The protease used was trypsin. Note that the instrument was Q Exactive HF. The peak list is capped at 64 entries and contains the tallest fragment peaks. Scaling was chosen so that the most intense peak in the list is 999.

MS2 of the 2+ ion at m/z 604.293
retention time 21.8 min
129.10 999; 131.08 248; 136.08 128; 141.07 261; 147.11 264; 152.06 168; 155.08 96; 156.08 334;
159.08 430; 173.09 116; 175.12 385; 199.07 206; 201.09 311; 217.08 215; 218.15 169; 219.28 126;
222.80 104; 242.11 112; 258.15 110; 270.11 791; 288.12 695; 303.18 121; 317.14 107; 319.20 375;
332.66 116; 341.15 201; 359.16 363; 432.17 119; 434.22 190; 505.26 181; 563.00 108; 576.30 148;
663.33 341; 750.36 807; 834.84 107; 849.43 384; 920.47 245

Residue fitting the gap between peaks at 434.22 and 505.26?
Observed 71.04, residue mass 71.04, matched to alanine (A).

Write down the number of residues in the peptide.
It contains 13 residues.

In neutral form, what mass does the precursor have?
With 1.00728 as the proton mass, (m/z − 1.00728) × 2 = 1206.571 Da.

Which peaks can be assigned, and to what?
  129.10 y1-H2O
  131.08 a2
  141.07 b2-H2O
  147.11 y1
  155.08 internal TA-H2O
  159.08 b2
  173.09 internal TA
  199.07 internal SE-H2O
  201.09 internal EA
  217.08 internal SE
  218.15 y2
  258.15 internal AVS
  270.11 b3-H2O
  288.12 b3
  319.20 y3
  341.15 b4-H2O
  359.16 b4
  434.22 y4
  505.26 y5
  576.30 y6
  663.33 y7
  750.36 y8
  849.43 y9
  920.47 y10

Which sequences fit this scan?
ASEAVSSAADTAK (prob. 99%)